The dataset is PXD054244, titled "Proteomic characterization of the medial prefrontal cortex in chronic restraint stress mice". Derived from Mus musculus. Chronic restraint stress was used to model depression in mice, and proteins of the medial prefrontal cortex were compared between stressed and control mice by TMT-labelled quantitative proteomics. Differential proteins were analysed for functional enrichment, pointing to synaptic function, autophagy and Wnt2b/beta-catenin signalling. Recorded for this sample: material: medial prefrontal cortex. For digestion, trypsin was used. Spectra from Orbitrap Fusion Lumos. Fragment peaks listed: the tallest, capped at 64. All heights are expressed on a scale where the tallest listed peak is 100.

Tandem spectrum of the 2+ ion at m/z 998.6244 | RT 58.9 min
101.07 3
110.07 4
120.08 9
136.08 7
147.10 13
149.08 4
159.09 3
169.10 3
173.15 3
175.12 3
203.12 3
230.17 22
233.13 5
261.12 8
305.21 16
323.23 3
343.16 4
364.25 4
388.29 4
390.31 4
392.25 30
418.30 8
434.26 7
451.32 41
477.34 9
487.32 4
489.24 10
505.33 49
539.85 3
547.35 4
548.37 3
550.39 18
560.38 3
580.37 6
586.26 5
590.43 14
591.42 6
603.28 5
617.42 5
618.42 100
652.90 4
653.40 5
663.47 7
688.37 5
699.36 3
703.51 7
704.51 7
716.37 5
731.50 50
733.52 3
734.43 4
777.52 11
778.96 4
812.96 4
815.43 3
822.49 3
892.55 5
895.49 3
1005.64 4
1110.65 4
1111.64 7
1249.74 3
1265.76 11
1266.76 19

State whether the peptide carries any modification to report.
The answer is yes: a TMTpro tag on the N-terminus and a TMTpro tag on K12.

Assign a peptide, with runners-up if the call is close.
(tmtpro)-SLLIPYLDNLVK(tmtpro)
Assignment confidence: 99%
Other candidates: none in contention

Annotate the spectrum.
y1 +K(tmtpro) = 451.32; y2 +V = 550.39; y3 +L = 663.47; y4 +N = 777.52; y5 +D = 892.55; y6 +L = 1005.64; y8 +PY = 1265.76; b1 +(tmtpro)-S = 392.25; b2 +L = 505.33; b3 +L = 618.42; b4 +I = 731.50; b2-H2O = 487.32; a1 = 364.25; a2 = 477.34; a3 = 590.43; a4 = 703.51; internal PY-CO = 233.13; internal PY = 261.12; internal LDN = 343.16; internal PYLD = 489.24; internal PYLDN = 603.28; immonium Y = 136.08; tag ion = 305.21

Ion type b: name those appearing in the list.
b1, b2, b3 and b4.

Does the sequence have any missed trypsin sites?
None present.